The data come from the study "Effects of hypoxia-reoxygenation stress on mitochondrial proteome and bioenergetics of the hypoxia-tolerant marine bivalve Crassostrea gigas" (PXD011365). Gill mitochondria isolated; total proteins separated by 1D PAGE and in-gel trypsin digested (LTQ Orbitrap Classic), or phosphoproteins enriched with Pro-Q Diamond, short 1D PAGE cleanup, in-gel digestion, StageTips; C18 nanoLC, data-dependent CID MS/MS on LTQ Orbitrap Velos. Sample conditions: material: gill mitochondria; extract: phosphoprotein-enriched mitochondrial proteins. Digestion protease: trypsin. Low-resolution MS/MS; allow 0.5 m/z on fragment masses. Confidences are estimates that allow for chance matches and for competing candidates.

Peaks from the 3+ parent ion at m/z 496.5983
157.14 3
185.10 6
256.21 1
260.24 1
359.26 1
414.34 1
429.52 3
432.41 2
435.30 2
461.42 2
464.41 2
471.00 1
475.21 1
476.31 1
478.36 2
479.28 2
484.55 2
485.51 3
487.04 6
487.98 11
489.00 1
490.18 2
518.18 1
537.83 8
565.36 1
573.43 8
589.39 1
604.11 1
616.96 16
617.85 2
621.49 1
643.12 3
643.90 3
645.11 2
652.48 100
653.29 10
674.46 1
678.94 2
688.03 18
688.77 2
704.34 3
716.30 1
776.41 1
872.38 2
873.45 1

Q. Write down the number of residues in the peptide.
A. Residue count: 14.

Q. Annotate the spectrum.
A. 537.83 -> y(9)^2+, 573.43 -> y(10)^2+, 616.96 -> y(11)^2+, 652.48 -> y(12)^2+, 435.30 -> y(12)^3+, 688.03 -> y(13)^2+, 185.10 -> b(2), 678.94 -> y(13)-H2O^2+

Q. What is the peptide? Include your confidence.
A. LAASASEDKQQLAR
Match probability: 99%

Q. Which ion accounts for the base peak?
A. What appears at m/z 652.48 is y(12)^2+, namely the last 12 residues (ASASEDKQQLAR), charge 2+.

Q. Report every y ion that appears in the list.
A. y9, y10, y11, y12 and y13.

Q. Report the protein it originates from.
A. Transmembrane and coiled-coil domains protein 1 (A0A8W8N8B8), residues 150 to 163 (other genes whose proteins hold it: 2).